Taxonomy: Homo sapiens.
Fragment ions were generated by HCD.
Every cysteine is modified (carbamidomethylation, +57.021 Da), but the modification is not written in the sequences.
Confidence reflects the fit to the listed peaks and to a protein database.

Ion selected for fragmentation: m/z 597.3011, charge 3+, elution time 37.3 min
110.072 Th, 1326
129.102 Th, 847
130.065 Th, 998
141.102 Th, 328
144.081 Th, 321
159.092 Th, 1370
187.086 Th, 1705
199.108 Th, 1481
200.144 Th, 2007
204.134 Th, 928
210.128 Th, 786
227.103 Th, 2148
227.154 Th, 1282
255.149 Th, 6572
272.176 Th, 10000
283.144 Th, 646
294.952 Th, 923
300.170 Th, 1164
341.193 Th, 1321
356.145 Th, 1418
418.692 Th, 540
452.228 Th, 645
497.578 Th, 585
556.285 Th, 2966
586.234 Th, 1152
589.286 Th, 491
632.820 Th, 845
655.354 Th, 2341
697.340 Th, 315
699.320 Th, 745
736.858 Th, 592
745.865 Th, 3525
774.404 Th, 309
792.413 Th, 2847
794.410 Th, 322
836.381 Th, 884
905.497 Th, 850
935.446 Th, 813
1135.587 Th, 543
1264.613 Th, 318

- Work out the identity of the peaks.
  {"110.072": "H immonium", "129.102": "y_1-18", "159.092": "W immonium", "199.108": "int. PE-28", "204.134": "y_2", "227.103": "int. PE", "272.176": "a_2", "300.170": "b_2", "341.193": "y_3", "356.145": "int. PEE", "452.228": "y_4-17", "497.578": "y_13^3", "556.285": "y_5", "586.234": "int. PEETE", "632.820": "y_11^2", "655.354": "y_6", "697.340": "y_12^2", "699.320": "int. PEETEI", "736.858": "y_13-18^2", "745.865": "y_13^2", "774.404": "y_7-18", "792.413": "y_7", "905.497": "y_8", "1135.587": "y_10"}

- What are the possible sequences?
  * WIPEETEIHVSQHGK (confidence 99%)